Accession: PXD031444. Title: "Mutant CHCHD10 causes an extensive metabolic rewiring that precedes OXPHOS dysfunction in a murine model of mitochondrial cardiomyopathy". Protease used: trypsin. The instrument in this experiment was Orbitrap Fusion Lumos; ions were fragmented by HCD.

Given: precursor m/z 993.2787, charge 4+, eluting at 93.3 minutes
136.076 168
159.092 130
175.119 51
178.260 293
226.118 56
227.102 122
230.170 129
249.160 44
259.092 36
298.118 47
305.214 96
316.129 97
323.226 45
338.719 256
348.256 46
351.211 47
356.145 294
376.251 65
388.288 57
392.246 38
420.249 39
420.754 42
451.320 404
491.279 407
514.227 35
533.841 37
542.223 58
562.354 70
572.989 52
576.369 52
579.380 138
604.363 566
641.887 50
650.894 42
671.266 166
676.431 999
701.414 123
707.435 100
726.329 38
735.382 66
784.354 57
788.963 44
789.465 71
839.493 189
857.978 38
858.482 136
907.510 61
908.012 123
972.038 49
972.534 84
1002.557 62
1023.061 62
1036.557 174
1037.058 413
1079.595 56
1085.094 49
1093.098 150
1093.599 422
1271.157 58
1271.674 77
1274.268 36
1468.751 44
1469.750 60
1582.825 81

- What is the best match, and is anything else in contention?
    [TMTpro]-ADLPPPEEEK[TMTpro]VEEIPEEWELYYPQK[TMTpro]	0.99

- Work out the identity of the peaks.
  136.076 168 immonium Y
159.092 130 immonium W
175.119 51 ?
178.260 293 ?
226.118 56 int PQ
227.102 122 int PE
230.170 129 ?
249.160 44 ?
259.092 36 int EE
298.118 47 int EW-H2O
305.214 96 tag ion
316.129 97 int EW
323.226 45 ?
338.719 256 y3++
348.256 46 a1
351.211 47 ?
356.145 294 int PEE
376.251 65 b1
388.288 57 ?
392.246 38 ?
420.249 39 y4++
420.754 42 y4++ iso1
451.320 404 y1
491.279 407 b2
514.227 35 ?
533.841 37 ?
542.223 58 int PEEW
562.354 70 y2-NH3
572.989 52 ?
576.369 52 a3
579.380 138 y2
604.363 566 b3
641.887 50 ?
650.894 42 ?
671.266 166 int PEEWE
676.431 999 y3
701.414 123 b4
707.435 100 ?
726.329 38 ?
735.382 66 ?
784.354 57 int PEEWEL
788.963 44 ?
789.465 71 ?
839.493 189 y4
857.978 38 b10++
858.482 136 ?
907.510 61 b11++
908.012 123 b11++ iso1
972.038 49 b12++
972.534 84 b12++ iso1
1002.557 62 y5
1023.061 62 ?
1036.557 174 b13++
1037.058 413 b13++ iso1
1079.595 56 ?
1085.094 49 ?
1093.098 150 b14++
1093.599 422 ?
1271.157 58 ?
1271.674 77 ?
1274.268 36 ?
1468.751 44 ?
1469.750 60 ?
1582.825 81 ?

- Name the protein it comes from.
  Evolutionarily conserved signaling intermediate in Toll pathway, mitochondrial (Ecsit, Q9QZH6), residues 307 to 331.

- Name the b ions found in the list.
  b1, b2, b3, b4, b10, b11, b12, b13 and b14.

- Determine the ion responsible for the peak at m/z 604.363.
  m/z 604.363: b3, the first 3 residues (ADL), charge 1+.

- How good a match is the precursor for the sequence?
  Theoretical m/z 993.2762; mass error +2.5 ppm.